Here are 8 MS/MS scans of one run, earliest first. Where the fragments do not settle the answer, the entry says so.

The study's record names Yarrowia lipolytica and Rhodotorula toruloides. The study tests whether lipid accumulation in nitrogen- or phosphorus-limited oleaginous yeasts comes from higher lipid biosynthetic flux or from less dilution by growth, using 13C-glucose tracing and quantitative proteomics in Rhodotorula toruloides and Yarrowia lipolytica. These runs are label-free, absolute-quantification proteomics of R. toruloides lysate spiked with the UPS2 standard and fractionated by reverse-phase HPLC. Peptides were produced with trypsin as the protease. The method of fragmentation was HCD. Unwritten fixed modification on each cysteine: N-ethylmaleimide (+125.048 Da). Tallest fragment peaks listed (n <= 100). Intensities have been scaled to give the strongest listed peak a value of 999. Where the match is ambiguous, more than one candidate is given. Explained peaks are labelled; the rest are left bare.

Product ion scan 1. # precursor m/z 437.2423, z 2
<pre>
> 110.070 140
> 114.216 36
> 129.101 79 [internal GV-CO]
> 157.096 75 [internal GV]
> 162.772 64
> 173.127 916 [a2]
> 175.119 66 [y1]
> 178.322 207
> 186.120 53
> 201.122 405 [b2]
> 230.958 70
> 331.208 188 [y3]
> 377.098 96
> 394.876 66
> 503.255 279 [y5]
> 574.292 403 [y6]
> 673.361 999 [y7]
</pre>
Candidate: TVVAGDGVR
Confidence: probable
Order not fixed by the main ion series: T1-V2, G5-D6, G7-V8

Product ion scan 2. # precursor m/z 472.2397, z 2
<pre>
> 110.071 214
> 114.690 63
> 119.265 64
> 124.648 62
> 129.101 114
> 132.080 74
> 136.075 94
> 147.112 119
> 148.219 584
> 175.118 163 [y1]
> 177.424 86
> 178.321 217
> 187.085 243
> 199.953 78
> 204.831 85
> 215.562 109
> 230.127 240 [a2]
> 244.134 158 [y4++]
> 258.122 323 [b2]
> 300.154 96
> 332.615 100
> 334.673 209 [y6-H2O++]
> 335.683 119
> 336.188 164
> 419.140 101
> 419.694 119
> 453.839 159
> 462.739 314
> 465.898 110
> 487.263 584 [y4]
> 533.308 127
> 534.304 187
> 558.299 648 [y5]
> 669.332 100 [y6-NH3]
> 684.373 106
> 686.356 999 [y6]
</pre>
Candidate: AWQAPSQR
Confidence: favoured

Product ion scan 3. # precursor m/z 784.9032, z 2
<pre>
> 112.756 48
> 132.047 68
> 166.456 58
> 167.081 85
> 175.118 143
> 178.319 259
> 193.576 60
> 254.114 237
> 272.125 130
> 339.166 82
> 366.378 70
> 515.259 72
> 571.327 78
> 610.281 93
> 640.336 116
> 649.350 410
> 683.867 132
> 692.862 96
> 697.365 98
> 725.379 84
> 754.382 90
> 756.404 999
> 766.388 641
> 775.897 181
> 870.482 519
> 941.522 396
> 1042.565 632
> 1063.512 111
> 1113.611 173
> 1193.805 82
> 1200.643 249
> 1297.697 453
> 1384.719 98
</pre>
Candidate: no confident match

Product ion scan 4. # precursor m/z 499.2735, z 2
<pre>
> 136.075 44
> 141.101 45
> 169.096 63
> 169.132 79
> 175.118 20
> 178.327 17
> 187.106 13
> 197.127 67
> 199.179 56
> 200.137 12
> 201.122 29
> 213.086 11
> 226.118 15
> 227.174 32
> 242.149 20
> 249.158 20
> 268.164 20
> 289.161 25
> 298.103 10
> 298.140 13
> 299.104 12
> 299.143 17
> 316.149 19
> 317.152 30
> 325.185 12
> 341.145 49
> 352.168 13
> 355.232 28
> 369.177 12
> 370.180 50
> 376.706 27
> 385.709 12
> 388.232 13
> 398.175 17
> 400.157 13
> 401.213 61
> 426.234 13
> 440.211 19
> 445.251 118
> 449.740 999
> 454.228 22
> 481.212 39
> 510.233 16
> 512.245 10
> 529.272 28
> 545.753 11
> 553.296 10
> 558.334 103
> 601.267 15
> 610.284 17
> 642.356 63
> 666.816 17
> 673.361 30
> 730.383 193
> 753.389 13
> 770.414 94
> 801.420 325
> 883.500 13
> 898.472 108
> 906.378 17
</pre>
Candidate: unassigned

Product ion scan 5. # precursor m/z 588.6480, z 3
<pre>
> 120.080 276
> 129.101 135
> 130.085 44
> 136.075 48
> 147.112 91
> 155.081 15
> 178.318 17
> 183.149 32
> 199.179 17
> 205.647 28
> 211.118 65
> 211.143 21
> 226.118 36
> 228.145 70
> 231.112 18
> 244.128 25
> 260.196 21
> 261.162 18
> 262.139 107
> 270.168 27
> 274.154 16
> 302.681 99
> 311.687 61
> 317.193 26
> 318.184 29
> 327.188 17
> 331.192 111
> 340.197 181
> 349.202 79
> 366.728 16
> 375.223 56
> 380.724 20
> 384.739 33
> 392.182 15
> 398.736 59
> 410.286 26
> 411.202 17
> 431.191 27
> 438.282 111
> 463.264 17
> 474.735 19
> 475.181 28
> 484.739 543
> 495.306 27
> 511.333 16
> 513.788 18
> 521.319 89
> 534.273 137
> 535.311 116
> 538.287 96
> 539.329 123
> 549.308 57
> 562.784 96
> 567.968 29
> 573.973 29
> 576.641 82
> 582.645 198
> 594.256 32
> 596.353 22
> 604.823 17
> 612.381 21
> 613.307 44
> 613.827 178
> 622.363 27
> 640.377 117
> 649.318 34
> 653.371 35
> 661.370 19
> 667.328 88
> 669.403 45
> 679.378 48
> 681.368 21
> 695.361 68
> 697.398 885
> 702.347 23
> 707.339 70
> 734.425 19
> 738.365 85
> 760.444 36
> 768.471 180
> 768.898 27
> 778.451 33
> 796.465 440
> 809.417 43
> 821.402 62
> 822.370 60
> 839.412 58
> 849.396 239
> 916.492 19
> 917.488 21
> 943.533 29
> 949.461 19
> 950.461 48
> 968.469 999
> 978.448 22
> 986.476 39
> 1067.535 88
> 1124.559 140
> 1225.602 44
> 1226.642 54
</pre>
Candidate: no reliable match

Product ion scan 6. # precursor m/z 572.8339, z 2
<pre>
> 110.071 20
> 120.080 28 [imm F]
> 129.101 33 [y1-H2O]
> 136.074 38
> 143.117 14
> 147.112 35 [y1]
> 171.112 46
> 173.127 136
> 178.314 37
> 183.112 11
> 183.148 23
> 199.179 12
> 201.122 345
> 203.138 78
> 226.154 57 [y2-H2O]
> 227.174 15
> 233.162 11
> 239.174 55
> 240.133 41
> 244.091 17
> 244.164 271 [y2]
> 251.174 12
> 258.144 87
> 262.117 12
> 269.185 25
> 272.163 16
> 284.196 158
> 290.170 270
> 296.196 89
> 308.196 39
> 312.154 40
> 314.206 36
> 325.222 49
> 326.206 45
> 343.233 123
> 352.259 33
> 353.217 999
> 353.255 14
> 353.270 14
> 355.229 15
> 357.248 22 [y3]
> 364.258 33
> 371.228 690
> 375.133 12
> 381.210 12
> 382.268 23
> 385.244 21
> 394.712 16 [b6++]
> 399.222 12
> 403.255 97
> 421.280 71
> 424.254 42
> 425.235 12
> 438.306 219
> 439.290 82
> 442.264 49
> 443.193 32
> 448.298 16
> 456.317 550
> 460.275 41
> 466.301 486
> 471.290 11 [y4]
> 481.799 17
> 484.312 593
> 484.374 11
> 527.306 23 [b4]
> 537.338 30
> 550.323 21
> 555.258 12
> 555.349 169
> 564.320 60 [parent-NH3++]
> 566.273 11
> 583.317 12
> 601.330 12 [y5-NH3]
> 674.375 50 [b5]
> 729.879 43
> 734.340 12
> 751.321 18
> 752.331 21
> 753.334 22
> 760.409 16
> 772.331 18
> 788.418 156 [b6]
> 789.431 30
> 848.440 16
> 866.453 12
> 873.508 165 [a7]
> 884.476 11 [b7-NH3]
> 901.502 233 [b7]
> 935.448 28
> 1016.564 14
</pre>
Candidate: RIAWFNLPK
Confidence: favoured

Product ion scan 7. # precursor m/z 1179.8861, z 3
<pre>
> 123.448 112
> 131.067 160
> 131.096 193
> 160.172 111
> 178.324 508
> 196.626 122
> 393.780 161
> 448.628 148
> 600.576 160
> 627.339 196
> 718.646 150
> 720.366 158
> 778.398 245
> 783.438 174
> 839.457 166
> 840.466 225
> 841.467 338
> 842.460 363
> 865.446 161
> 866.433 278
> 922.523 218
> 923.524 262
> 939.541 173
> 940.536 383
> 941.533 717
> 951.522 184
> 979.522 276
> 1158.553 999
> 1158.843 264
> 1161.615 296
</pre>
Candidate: no confident match

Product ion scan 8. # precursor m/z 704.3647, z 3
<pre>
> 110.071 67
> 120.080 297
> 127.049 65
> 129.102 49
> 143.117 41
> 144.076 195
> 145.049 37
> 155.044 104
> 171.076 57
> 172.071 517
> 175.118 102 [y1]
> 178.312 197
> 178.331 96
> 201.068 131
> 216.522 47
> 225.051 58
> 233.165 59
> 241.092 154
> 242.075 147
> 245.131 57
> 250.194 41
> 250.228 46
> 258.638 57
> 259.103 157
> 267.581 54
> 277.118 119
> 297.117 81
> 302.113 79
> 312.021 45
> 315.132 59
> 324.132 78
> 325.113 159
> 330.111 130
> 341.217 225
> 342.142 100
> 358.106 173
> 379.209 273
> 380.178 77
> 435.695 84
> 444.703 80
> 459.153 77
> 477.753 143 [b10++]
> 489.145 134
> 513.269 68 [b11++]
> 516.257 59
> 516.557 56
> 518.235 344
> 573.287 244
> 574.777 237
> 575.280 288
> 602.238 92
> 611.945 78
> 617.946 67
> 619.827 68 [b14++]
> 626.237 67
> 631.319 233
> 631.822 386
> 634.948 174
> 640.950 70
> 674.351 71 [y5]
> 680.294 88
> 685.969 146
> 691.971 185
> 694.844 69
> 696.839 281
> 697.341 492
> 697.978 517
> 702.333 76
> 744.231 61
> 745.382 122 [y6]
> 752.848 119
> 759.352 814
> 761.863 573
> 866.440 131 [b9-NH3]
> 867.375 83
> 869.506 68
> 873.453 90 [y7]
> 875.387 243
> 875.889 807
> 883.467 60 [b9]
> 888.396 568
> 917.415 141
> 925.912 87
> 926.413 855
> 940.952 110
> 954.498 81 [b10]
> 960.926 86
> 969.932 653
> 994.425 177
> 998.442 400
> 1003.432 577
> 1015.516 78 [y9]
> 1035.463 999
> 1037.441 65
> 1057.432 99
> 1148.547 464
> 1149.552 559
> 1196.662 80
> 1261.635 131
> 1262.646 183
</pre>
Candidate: RDLGGLVDGAAAAAQALQEER
Confidence: uncertain
Looks chimeric with: NGSTCEMILFEGEGHGFR, charge 3, m/z 703.64; its peaks: 172.071 = b2 | 259.103 = b3 | 379.209 = y3 | 573.287 = y5 | 702.333 = y6 | 759.352 = y7 | 888.396 = y8 | 1035.463 = y9 | 1148.547 = y10 | 1261.635 = y11